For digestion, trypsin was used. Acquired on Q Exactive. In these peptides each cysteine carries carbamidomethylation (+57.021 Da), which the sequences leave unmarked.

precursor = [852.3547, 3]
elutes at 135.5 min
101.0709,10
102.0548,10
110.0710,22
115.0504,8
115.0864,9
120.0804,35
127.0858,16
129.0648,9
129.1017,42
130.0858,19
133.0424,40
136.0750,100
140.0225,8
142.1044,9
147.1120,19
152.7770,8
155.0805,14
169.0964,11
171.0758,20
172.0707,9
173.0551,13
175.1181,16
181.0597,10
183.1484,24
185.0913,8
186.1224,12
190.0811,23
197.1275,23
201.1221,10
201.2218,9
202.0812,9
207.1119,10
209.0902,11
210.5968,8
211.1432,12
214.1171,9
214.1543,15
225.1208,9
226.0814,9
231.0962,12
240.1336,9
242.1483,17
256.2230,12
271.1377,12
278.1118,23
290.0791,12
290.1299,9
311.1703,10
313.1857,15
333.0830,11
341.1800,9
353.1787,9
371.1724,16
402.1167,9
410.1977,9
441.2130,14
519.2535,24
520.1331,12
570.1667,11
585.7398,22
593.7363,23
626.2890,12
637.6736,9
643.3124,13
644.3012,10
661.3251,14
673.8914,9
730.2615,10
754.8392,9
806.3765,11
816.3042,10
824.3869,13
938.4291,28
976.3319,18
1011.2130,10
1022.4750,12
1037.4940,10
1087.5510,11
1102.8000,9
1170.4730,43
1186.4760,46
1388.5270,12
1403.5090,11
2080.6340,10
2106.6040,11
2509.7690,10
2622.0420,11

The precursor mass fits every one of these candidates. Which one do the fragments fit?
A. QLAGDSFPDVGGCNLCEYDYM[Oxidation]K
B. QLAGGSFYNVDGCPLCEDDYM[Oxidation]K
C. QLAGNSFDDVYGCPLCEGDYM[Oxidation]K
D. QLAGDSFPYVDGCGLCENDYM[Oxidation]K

Candidate B.

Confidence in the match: 0.99
Identified fragments: a1 101.0709, imm E 102.0548, imm F 120.0804, y1-H2O 129.1017, y1-NH3 130.0858, imm C(cam) 133.0424, imm Y 136.0750, y1 147.1120, int. GGS 202.0812, a2 214.1543, b2-NH3 225.1208, b2 242.1483, b3 313.1857, int. DGC 333.0830, b4-NH3 353.1787, int. CPL 371.1724, b5-NH3 410.1977, int. CEDD 520.1331, y9++ 593.7363, b7-H2O 643.3124, b7-NH3 644.3012, b7 661.3251, int. PLCEDD 730.2615, b8-H2O 806.3765, y6 816.3042, b8 824.3869, b9 938.4291, y7 976.3319, b10 1037.4940, y9 1186.4760, y11 1403.5090